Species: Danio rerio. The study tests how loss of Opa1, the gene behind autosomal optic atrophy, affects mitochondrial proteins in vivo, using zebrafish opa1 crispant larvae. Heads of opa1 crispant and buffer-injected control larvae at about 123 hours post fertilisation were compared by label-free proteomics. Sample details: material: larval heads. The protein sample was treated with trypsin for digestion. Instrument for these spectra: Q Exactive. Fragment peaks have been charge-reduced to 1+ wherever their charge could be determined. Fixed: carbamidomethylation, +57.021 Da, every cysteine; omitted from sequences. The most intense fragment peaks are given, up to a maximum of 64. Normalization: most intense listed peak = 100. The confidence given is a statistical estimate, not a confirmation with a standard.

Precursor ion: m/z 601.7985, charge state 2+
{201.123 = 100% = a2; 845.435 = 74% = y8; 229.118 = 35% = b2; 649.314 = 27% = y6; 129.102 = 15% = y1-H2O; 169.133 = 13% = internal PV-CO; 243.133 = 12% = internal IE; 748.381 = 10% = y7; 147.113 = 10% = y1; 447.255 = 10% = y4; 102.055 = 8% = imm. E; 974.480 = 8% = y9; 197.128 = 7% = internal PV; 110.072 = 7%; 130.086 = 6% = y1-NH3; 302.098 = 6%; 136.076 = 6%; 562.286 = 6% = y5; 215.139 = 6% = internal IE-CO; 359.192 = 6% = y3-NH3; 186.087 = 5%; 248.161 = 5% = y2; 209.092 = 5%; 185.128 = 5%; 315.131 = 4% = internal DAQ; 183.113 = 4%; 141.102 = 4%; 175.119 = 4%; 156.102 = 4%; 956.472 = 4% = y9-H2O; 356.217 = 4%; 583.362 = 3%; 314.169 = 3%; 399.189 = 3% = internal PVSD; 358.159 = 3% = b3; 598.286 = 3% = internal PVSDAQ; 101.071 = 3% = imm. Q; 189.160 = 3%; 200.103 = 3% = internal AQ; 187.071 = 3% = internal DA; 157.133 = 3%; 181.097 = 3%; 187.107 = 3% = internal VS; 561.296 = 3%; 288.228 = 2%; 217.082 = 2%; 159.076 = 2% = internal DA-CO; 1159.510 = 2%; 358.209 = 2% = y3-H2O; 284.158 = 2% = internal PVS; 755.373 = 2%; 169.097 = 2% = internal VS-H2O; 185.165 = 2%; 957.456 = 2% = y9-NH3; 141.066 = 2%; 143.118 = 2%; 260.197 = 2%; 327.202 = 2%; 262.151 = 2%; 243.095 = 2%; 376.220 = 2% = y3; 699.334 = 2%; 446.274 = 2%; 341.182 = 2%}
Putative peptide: DIEPVSDAQTK [99%]
Modified residues: none; Mass error: -0.2 ppm; Intensity explained: 80%; Backbone bonds with an ion: 9 of 10; Protein: Plectin (pleca, A0A8M9P1W1); Measured neutral mass: 1201.582 Da; Residues the ladder does not order: D1-I2